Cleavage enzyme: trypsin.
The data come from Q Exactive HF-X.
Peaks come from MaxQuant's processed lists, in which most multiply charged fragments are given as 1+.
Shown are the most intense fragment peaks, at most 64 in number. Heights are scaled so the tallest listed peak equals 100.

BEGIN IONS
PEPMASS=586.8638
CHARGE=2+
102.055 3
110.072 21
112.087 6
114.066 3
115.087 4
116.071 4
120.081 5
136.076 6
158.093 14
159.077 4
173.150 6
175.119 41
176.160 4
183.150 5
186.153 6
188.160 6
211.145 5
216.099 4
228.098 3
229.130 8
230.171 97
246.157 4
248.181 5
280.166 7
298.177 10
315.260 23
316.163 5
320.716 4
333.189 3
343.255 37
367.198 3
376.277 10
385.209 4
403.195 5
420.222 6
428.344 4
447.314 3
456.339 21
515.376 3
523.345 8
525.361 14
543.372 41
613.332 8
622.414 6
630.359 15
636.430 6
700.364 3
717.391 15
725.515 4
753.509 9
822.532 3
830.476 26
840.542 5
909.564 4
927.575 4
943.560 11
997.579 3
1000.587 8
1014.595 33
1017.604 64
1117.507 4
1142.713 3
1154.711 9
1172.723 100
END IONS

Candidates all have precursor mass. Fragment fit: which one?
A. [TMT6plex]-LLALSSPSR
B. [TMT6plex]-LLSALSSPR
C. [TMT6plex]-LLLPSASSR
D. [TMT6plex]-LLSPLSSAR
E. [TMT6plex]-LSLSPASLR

Selected: D, [TMT6plex]-LLSPLSSAR.

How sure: very strong
Fragment annotation: imm(R-NH3) = 112.087, y1-NH3 = 158.093, internal SA = 159.077, y1 = 175.119, internal PL-CO = 183.150, internal PL = 211.145, y2-NH3 = 229.130, whole tag = 230.171, y2 = 246.157, internal LSP-H2O = 280.166, internal LSP = 298.177, a1 = 315.260, y3-NH3 = 316.163, y3 = 333.189, b1 = 343.255, internal SPLS = 385.209, y4-NH3 = 403.195, y4 = 420.222, a2 = 428.344, b2 = 456.339, a3 = 515.376, b3-H2O = 525.361, b3 = 543.372, y6-NH3 = 613.332, b4-H2O = 622.414, y6 = 630.359, y7-NH3 = 700.364, y7 = 717.391, a5 = 725.515, b5 = 753.509, b6-H2O = 822.532, y8 = 830.476, b6 = 840.542, b7-H2O = 909.564, b7 = 927.575, precursor = 1172.723